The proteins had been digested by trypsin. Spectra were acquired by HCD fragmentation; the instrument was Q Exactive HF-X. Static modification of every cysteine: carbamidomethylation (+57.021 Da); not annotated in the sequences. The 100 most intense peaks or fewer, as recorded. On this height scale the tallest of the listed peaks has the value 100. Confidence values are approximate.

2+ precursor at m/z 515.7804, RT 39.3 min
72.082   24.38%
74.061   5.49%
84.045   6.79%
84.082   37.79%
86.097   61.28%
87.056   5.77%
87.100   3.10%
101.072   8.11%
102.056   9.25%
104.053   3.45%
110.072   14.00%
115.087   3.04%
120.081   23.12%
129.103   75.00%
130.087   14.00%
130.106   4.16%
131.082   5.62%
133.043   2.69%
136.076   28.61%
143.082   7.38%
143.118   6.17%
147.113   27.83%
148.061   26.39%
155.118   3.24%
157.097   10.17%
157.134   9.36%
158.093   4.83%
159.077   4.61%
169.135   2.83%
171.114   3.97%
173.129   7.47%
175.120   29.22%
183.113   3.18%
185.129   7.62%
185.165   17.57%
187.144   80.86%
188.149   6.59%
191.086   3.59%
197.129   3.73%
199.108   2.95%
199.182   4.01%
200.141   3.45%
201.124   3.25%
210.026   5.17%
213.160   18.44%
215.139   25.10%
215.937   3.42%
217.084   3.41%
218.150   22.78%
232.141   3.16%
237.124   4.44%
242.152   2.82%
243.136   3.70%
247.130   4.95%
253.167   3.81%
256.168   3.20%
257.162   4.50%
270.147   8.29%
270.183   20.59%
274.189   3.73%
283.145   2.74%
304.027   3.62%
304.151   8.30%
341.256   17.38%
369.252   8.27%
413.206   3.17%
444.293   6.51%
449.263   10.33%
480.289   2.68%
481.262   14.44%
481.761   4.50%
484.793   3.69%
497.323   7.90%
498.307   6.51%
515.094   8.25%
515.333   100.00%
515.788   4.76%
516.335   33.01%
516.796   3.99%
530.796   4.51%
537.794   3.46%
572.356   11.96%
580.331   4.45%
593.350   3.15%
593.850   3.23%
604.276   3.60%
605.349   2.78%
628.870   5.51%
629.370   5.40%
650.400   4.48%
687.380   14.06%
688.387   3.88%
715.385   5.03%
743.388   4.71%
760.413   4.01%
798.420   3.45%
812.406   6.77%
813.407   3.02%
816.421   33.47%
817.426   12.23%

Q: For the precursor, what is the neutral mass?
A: Neutral mass: 1029.546 Da; formula: (m/z − 1.00728) × 2.

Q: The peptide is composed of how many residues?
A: Length: 9 residues.

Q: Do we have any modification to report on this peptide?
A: No reportable modification.

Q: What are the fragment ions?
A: 175.12 (y1), 274.19 (y2), 444.29 (y4), 572.36 (y5), 687.38 (y6), 816.42 (y7), 215.14 (b2), 158.09 (y1-NH3), 257.16 (y2-NH3), 798.42 (y7-H2O), 197.13 (b2-H2O), 74.06 (a1), 187.14 (a2), 270.18 (int. GLV), 72.08 (imm(V)), 84.05 (imm(E-H2O)), 86.10 (imm(L/I)), 101.07 (imm(Q)), 102.06 (imm(E)), 87.10 (imm(L/I) 13C), 188.15 (a2 13C), 688.39 (y6 13C), 817.43 (y7 13C)

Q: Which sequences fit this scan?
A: TLEDQGLVR
Assignment confidence: 99%
Could also be: nothing close

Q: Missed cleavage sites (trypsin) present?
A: Zero.

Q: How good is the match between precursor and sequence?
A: Calculated m/z 515.7800 implies an error of +0.8 ppm.

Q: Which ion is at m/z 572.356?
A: The ion at m/z 572.356 is y5, corresponding to the last 5 residues (QGLVR), charge 1+.

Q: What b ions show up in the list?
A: b2.